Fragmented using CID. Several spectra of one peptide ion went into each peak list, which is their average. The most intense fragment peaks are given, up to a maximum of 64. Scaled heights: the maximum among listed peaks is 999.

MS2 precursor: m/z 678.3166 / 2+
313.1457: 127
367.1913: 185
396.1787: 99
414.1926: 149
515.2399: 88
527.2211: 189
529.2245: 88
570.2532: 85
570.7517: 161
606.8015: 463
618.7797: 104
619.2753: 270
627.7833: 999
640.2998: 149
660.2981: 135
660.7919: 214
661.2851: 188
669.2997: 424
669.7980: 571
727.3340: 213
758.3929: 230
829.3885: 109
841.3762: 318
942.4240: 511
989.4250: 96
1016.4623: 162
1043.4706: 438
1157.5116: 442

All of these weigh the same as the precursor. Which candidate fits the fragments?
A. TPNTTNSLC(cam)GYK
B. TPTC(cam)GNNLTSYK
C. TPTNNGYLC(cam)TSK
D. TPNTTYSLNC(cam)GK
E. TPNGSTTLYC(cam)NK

Best fit: A
A count of matched b and y ions gives 14 for A, 2 for B, 4 for C, 8 for D and 4 for E.

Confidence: near certain
Assigned peaks:
- y3, 367.1913
- y4, 527.2211
- y5, 640.2998
- y6, 727.3340
- y7, 841.3762
- y8, 942.4240
- y9, 1043.4706
- y10, 1157.5116
- y11++, 627.7833
- b3, 313.1457
- b4, 414.1926
- b5, 515.2399
- b8, 829.3885
- b9, 989.4250
- y10-H2O++, 570.2532
- y10-NH3++, 570.7517
- y11-H2O++, 618.7797
- y11-NH3++, 619.2753
- b4-H2O, 396.1787
- prec-H2O++, 669.2997
- prec-NH3++, 669.7980